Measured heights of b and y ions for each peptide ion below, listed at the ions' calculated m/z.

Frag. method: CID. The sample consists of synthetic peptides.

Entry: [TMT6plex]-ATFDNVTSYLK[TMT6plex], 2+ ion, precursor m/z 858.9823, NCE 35
301.207=9 [b1+]
376.276=28 [y1+]
402.255=10 [b2+]
489.360=22 [y2+]
549.323=8 [b3+]
652.423=14 [y3+]
664.350=100 [b4+]
739.455=22 [y4+]
778.393=19 [b5+]
840.503=42 [y5+]
877.462=20 [b6+]
939.571=10 [y6+]
978.509=9 [b7+]
1053.614=87 [y7+]
1065.541=9 [b8+]
1168.641=16 [y8+]
1228.605=10 [b9+]
1315.710=12 [y9+]
1341.689=20 [b10+]
1416.757=17 [y10+]

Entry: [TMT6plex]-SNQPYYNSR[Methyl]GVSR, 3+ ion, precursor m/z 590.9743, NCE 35
175.119=4 [y1+]
262.151=3 [y2+]
317.202=5 [b1+]
338.198=4 [y6++]
361.219=2 [y3+]
395.220=1 [y7++]
418.241=22 [y4+]
431.245=9 [b2+]
476.752=5 [y8++]
558.283=8 [y9++]
559.304=100 [b3+]
606.810=14 [y10++]
656.357=2 [b4+]
670.839=9 [y11++]
677.341=8 [b9++]
705.852=2 [b10++]
727.860=15 [y12++]
755.386=16 [b11++]
789.433=8 [y7+]
798.902=65 [b12++]
819.420=24 [b5+]
952.496=1 [y8+]
982.483=7 [b6+]
1096.526=3 [b7+]
1183.558=2 [b8+]

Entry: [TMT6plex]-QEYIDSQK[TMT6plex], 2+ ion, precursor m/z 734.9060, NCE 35
358.229=13 [b1+]
376.276=13 [y1+]
487.271=26 [b2+]
504.334=5 [y2+]
591.366=100 [y3+]
650.335=19 [b3+]
706.393=19 [y4+]
763.419=13 [b4+]
819.477=12 [y5+]
878.446=89 [b5+]
965.478=5 [b6+]
982.541=24 [y6+]
1093.536=8 [b7+]
1111.583=17 [y7+]

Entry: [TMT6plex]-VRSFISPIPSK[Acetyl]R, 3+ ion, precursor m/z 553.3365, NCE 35
175.119=3 [y1+]
243.174=4 [b2++]
265.158=9 [y4++]
286.690=5 [b3++]
329.239=2 [b1+]
345.224=1 [y2+]
360.224=9 [b4++]
370.227=3 [y6++]
413.743=3 [y7++]
416.766=15 [b5++]
432.257=6 [y3+]
460.282=34 [b6++]
470.285=2 [y8++]
508.808=18 [b7++]
529.309=100 [y4+]
543.819=31 [y9++]
565.350=23 [b8++]
613.877=1 [b9++]
642.393=9 [y5+]
657.393=10 [b10++]
719.440=3 [b4+]
739.446=26 [y6+]
742.445=13 [b11++]
826.478=10 [y7+]
832.524=6 [b5+]
919.556=7 [b6+]
939.562=2 [y8+]
1016.609=1 [b7+]
1086.631=2 [y9+]
1129.693=4 [b8+]

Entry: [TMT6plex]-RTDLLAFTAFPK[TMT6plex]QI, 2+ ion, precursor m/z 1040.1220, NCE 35
386.271=12 [b1+]
487.319=2 [b2+]
602.346=50 [b3+]
609.856=2 [b9++]
617.418=5 [y3+]
626.369=9 [y9++]
682.911=5 [y10++]
714.471=100 [y4+]
715.430=28 [b4+]
731.916=3 [b11++]
739.453=4 [y11++]
828.514=13 [b5+]
847.490=4 [y13++]
861.540=29 [y5+]
899.551=17 [b6+]
910.545=47 [b12++]
932.577=20 [y6+]
974.575=92 [b13++]
1046.620=3 [b7+]
1147.667=7 [b8+]
1180.693=18 [y8+]
1218.704=17 [b9+]
1251.730=13 [y9+]
1364.814=7 [y10+]
1365.773=57 [b10+]
1462.826=2 [b11+]
1477.898=36 [y11+]
1592.925=2 [y12+]
1693.973=6 [y13+]

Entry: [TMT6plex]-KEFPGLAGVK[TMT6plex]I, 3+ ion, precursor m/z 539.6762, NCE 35
358.265=2 [b1+]
451.271=23 [b6++]
487.308=100 [b2+]
489.360=28 [y2+]
492.326=9 [y8++]
515.300=21 [b8++]
564.834=62 [b9++]
565.860=13 [y9++]
588.428=8 [y3+]
634.376=4 [b3+]
645.450=26 [y4+]
716.487=6 [y5+]

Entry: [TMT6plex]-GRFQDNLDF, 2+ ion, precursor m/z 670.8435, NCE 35
359.714=2 [b4++]
417.227=20 [b5++]
443.293=1 [b2+]
474.248=7 [b6++]
530.790=4 [b7++]
588.304=100 [b8++]
590.361=13 [b3+]
623.267=1 [y5+]
833.447=3 [b5+]
898.394=1 [y7+]

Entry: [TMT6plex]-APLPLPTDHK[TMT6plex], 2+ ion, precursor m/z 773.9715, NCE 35
301.207=24 [b1+]
376.276=22 [y1+]
398.260=6 [b2+]
413.735=15 [y5++]
470.277=1 [y6++]
511.344=30 [b3+]
513.335=100 [y2+]
518.803=24 [y7++]
575.345=2 [y8++]
608.397=3 [b4+]
623.871=31 [y9++]
628.362=4 [y3+]
721.481=31 [b5+]
729.409=3 [y4+]
818.534=3 [b6+]
826.462=46 [y5+]
919.581=2 [b7+]
939.546=3 [y6+]
1034.608=85 [b8+]
1036.599=53 [y7+]
1149.683=2 [y8+]
1171.667=9 [b9+]
1246.736=52 [y9+]

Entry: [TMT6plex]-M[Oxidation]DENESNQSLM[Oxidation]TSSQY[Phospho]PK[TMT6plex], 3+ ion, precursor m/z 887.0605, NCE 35
376.276=10 [y1+]
377.206=3 [b1+]
422.712=6 [y4++]
466.228=3 [y5++]
473.328=100 [y2+]
492.233=4 [b2+]
509.744=1 [y6++]
560.268=9 [y7++]
621.275=4 [b3+]
633.786=10 [y8++]
690.328=7 [y9++]
716.358=38 [y3+]
733.844=7 [y10++]
735.318=4 [b4+]
797.873=6 [y11++]
844.417=9 [y4+]
854.894=52 [y12++]
864.361=17 [b5+]
898.410=1 [y13++]
931.449=26 [y5+]
951.393=7 [b6+]
962.932=1 [y14++]
1018.481=14 [y6+]
1019.953=7 [y15++]
1065.436=9 [b7+]
1119.528=7 [y7+]
1193.494=20 [b8+]
1266.564=6 [y8+]
1280.526=10 [b9+]
1393.610=23 [b10+]
1540.646=9 [b11+]
1641.693=4 [b12+]
1728.725=3 [b13+]
1815.757=3 [b14+]

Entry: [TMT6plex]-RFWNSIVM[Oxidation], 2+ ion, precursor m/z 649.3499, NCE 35
265.122=6 [y2+]
460.751=19 [b5++]
517.293=56 [b6++]
566.827=100 [b7++]
1033.578=25 [b6+]
1132.646=19 [b7+]

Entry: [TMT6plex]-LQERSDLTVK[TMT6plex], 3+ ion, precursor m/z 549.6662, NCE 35
343.254=4 [b1+]
376.276=20 [y1+]
378.732=8 [b4++]
422.248=4 [b5++]
471.313=7 [b2+]
475.344=14 [y2+]
479.761=100 [b6++]
524.322=11 [y7++]
536.303=12 [b7++]
576.392=17 [y3+]
586.827=4 [b8++]
588.843=2 [y8++]
600.355=10 [b3+]
636.361=5 [b9++]
652.872=5 [y9++]
689.476=47 [y4+]
804.503=3 [y5+]
891.535=3 [y6+]
958.516=2 [b6+]

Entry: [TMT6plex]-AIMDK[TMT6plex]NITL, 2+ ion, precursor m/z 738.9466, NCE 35
301.207=14 [b1+]
414.291=16 [b2+]
509.312=11 [b5++]
545.332=10 [b3+]
566.333=77 [b6++]
588.847=2 [y8++]
622.875=100 [b7++]
660.359=80 [b4+]
673.399=80 [b8++]
817.534=63 [y5+]
932.561=13 [y6+]
1017.617=2 [b5+]
1063.602=20 [y7+]
1131.660=2 [b6+]
1176.686=15 [y8+]

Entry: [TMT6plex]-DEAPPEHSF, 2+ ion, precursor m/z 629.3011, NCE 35
253.118=2 [y2+]
345.197=6 [b1+]
390.177=12 [y3+]
474.240=13 [b2+]
503.246=100 [b7++]
519.220=1 [y4+]
545.277=38 [b3+]
546.762=93 [b8++]
616.273=3 [y5+]
642.330=7 [b4+]
713.325=20 [y6+]
739.382=2 [b5+]
784.362=5 [y7+]
868.425=59 [b6+]
913.405=2 [y8+]
1005.484=4 [b7+]